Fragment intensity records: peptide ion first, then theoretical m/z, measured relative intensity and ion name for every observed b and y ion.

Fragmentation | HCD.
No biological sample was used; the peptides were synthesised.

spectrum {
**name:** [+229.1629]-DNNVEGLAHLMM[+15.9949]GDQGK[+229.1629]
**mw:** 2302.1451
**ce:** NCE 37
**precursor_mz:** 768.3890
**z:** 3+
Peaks
345.197 = 12 b1
376.276 = 21 y1
433.297 = 33 y2
440.723 = 2 y6^2+
459.240 = 5 b2
506.244 = 1 y7^2+
561.356 = 56 y3
573.283 = 23 b3
590.301 = 100 b9^2+
631.315 = 8 y9^2+
646.843 = 36 b10^2+
666.834 = 1 y10^2+
672.351 = 21 b4
676.383 = 13 y4
712.364 = 9 b11^2+
723.376 = 2 y11^2+
733.404 = 48 y5
785.881 = 2 b12^2+
801.394 = 24 b5
858.415 = 59 b6
871.906 = 2 b14^2+
880.440 = 11 y6
971.500 = 42 b7
1011.480 = 14 y7
1042.537 = 96 b8
1124.564 = 5 y8
1179.596 = 5 b9
}

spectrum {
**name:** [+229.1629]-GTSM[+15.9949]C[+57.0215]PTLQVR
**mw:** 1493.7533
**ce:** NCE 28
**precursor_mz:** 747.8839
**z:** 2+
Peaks
175.119 = 100 y1
274.187 = 15 y2
287.192 = 26 b1
388.239 = 35 b2
402.246 = 16 y3
475.271 = 20 b3
515.330 = 11 y4
622.307 = 22 b4
713.430 = 52 y6
782.337 = 45 b5
873.461 = 16 y7
980.438 = 11 b7
1093.522 = 21 b8
1107.529 = 8 y9
1221.581 = 15 b9
1320.649 = 17 b10
}

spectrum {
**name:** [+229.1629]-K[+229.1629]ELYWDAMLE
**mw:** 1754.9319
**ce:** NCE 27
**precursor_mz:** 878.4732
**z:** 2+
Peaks
148.060 = 2 y1
261.145 = 11 y2
392.185 = 3 y3
587.428 = 2 b1
589.852 = 9 b5^2+
647.366 = 72 b6^2+
682.884 = 84 b7^2+
716.471 = 2 b2
748.405 = 100 b8^2+
764.328 = 1 y6
804.947 = 53 b9^2+
829.555 = 3 b3
992.618 = 4 b4
1178.697 = 2 b5
1293.724 = 3 b6
1364.761 = 3 b7
1495.802 = 2 b8
}

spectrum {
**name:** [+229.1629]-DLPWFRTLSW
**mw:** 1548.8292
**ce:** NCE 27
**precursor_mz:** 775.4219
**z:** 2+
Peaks
205.097 = 7 y1
292.129 = 20 y2
345.197 = 83 b1
458.281 = 79 b2
522.795 = 20 b6^2+
555.334 = 5 b3
573.319 = 10 b7^2+
629.861 = 23 b8^2+
662.362 = 6 y5
673.377 = 33 b9^2+
741.413 = 16 b4
809.430 = 9 y6
888.482 = 15 b5
995.510 = 6 y7
1092.562 = 100 y8
1205.647 = 64 y9
}

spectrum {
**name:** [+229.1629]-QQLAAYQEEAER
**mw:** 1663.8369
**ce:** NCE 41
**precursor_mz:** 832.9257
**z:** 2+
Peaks
175.119 = 100 y1
304.162 = 5 y2
358.229 = 56 b1
375.199 = 29 y3
486.287 = 57 b2
504.241 = 20 y4
599.371 = 35 b3
633.284 = 8 y5
670.409 = 48 b4
741.446 = 52 b5
761.342 = 4 y6
904.509 = 14 b6
924.406 = 9 y7
995.443 = 11 y8
1032.568 = 6 b7
1066.480 = 16 y9
1161.610 = 4 b8
1179.564 = 11 y10
1307.623 = 9 y11
}

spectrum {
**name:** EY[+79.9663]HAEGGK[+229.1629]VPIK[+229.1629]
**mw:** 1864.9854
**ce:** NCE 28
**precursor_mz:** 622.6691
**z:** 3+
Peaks
293.710 = 2 y3^2+
373.080 = 3 b2
376.276 = 12 y1
489.360 = 2 y2
510.138 = 16 b3
521.873 = 3 y5^2+
550.384 = 8 y6^2+
578.895 = 51 y7^2+
581.176 = 10 b4
586.413 = 87 y3
591.263 = 19 b8^2+
640.797 = 100 b9^2+
643.416 = 52 y8^2+
678.934 = 50 y9^2+
685.481 = 6 y4
710.218 = 11 b5
745.866 = 5 b11^2+
747.464 = 8 y10^2+
}

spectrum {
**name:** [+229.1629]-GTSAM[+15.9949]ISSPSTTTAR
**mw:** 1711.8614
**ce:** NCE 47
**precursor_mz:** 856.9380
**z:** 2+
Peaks
175.119 = 100 y1
246.156 = 28 y2
287.192 = 45 b1
347.204 = 20 y3
388.239 = 46 b2
448.251 = 22 y4
475.271 = 70 b3
546.308 = 94 b4
549.299 = 15 y5
636.331 = 6 y6
693.344 = 16 b5
733.384 = 38 y7
806.428 = 3 b6
820.416 = 17 y8
893.460 = 2 b7
907.448 = 15 y9
980.492 = 1 b8
1020.532 = 10 y10
}

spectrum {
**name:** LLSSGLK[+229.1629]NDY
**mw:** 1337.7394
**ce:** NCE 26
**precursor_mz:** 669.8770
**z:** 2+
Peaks
182.081 = 3 y1
227.175 = 31 b2
297.108 = 4 y2
314.207 = 9 b3
401.239 = 1 b4
411.151 = 7 y3
441.250 = 1 y5^2+
458.261 = 5 b5
464.805 = 3 b7^2+
469.761 = 8 y6^2+
513.277 = 10 y7^2+
521.827 = 3 b8^2+
556.793 = 32 y8^2+
571.345 = 3 b6
579.340 = 10 b9^2+
613.335 = 11 y9^2+
768.409 = 37 y4
881.493 = 15 y5
928.603 = 17 b7
938.514 = 36 y6
1025.547 = 33 y7
1042.646 = 2 b8
1112.578 = 100 y8
1225.663 = 4 y9
}

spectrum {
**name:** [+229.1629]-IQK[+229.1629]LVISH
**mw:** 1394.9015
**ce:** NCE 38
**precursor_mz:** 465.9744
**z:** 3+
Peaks
156.077 = 100 y1
243.109 = 38 y2
343.254 = 10 b1
356.193 = 4 y3
414.789 = 50 b3^2+
471.331 = 86 b4^2+
520.865 = 78 b5^2+
577.407 = 19 b6^2+
620.923 = 11 b7^2+
1040.723 = 1 b5
}

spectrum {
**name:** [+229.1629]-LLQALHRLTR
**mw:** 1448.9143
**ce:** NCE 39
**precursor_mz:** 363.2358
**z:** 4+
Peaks
175.119 = 19 y1
228.142 = 3 y5^3+
273.180 = 4 y4^2+
276.167 = 5 y2
341.709 = 27 y5^2+
343.254 = 100 b1
389.251 = 14 y3
398.251 = 18 y6^2+
433.770 = 28 y7^2+
456.338 = 30 b2
497.799 = 5 y8^2+
584.397 = 6 b3
638.409 = 1 b9^2+
655.434 = 2 b4
}

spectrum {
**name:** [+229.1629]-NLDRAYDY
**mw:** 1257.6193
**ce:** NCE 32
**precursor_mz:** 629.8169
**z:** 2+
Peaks
182.081 = 6 y1
297.108 = 7 y2
344.213 = 5 b1
364.716 = 8 b4^2+
400.235 = 3 b5^2+
457.297 = 5 b2
481.766 = 7 b6^2+
539.280 = 100 b7^2+
572.324 = 18 b3
687.310 = 11 y5
802.337 = 1 y6
915.421 = 3 y7
}

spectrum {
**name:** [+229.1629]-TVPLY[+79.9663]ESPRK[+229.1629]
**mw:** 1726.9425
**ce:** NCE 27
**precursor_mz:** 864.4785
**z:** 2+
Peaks
331.218 = 27 b1
376.276 = 20 y1
430.286 = 100 b2
629.430 = 11 y3
640.423 = 2 b4
649.839 = 13 y8^2+
676.844 = 5 b9^2+
699.373 = 8 y9^2+
716.462 = 13 y4
845.504 = 3 y5
883.453 = 2 b5
1012.495 = 6 b6
1099.527 = 2 b7
1298.671 = 34 y8
1352.681 = 3 b9
1397.739 = 4 y9
}

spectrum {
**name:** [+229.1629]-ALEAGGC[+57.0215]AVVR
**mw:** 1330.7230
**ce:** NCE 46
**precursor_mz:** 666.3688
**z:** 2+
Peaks
175.119 = 100 y1
274.187 = 11 y2
301.207 = 56 b1
414.291 = 25 b2
444.293 = 7 y4
543.334 = 55 b3
614.371 = 26 b4
671.393 = 24 b5
718.366 = 8 y7
728.414 = 37 b6
789.404 = 24 y8
888.445 = 32 b7
918.446 = 9 y9
959.482 = 8 b8
1031.530 = 9 y10
}

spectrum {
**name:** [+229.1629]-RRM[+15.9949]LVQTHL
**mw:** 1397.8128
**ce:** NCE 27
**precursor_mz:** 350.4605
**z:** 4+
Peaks
132.102 = 100 y1
181.462 = 12 b2^3+
230.474 = 12 b3^3+
268.169 = 4 b4^3+
269.161 = 38 y2
271.690 = 12 b2^2+
301.192 = 8 b5^3+
343.878 = 71 b6^3+
370.208 = 17 y3
377.560 = 50 b7^3+
423.247 = 25 b8^3+
451.284 = 8 b5^2+
498.267 = 12 y4
515.313 = 50 b6^2+
565.837 = 58 b7^2+
597.336 = 8 y5
710.420 = 4 y6
}